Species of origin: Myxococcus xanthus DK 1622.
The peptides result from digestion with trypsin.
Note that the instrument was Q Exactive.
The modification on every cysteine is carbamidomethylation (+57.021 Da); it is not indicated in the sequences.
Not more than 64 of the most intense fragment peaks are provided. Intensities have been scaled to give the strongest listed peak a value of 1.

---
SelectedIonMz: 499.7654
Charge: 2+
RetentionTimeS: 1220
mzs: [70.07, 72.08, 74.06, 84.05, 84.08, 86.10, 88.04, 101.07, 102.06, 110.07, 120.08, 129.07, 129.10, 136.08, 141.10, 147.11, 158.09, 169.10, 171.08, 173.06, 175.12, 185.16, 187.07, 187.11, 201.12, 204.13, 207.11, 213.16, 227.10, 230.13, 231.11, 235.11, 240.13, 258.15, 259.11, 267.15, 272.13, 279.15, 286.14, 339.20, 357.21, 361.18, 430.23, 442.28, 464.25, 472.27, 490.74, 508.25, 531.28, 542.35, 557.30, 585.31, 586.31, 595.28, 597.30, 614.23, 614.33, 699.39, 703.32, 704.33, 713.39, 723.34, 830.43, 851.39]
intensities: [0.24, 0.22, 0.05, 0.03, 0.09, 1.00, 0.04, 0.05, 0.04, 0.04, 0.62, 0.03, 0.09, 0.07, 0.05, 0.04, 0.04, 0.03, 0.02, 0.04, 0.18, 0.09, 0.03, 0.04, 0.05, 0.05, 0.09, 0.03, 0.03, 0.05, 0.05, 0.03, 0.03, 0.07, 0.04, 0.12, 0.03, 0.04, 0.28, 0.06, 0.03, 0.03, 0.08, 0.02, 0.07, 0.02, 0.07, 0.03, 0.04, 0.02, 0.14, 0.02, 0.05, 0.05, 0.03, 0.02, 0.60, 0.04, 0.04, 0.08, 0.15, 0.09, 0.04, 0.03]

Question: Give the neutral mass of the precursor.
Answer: The m/z less the proton mass (1.00728), all multiplied by 2, is 997.516 Da.

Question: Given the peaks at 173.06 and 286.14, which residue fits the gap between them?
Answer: The residue mass of leucine or isoleucine (L/I) is 113.08, which matches the gap of 113.08.

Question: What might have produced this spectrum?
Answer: GDLVGPVGER (prob. 0.99)

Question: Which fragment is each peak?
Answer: {"70.07": "imm P", "72.08": "imm V", "84.05": "imm E-H2O", "86.10": "imm L/I", "88.04": "imm D", "102.06": "imm E", "158.09": "y1-NH3", "173.06": "b2", "175.12": "y1", "185.16": "LV-CO internal", "187.07": "GE internal", "213.16": "LV internal", "258.15": "a3", "279.15": "y5++", "286.14": "b3", "361.18": "y3", "557.30": "y5", "597.30": "y6-NH3", "614.33": "y6", "713.39": "y7"}

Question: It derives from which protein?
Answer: LysM domain protein (MXAN_3001, Q1D813), residues 277 to 286.